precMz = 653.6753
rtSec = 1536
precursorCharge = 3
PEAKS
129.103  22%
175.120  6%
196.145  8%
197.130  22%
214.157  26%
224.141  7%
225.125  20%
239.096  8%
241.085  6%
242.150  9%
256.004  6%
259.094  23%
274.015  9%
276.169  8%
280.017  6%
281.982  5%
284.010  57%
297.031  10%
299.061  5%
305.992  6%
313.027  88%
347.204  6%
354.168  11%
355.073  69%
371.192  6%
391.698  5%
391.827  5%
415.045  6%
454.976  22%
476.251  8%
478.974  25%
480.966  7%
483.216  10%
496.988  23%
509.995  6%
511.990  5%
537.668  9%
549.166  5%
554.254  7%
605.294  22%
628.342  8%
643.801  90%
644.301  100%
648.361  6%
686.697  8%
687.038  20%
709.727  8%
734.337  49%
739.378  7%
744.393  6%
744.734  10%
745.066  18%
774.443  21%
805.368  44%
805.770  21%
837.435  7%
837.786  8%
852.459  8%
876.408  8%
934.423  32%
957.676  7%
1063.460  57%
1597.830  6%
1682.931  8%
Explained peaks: 175.120: y1, 276.169: y2, 347.204: y3, 476.251: y4, 605.294: y5, 734.337: y6, 805.368: y7, 934.423: y8, 1063.460: y9, 643.801: y11-H2O++, 644.301: y11-NH3++, 371.192: QLE internal
Ranking:
- KQ(deam)LKRQLEEAEEEATR: 60%
- KQLKRQ(deam)LEEAEEEATR: 15%
- KQLKRQLEEAEEEATR via the M+1 peak: 15%
Protein match: Myosin-10 (MYH10, P35580)
Protein's organism: Homo sapiens
Measured neutral mass: 1958.004 Da

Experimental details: The sample analysed here came from Homo sapiens. Fragmentation: HCD.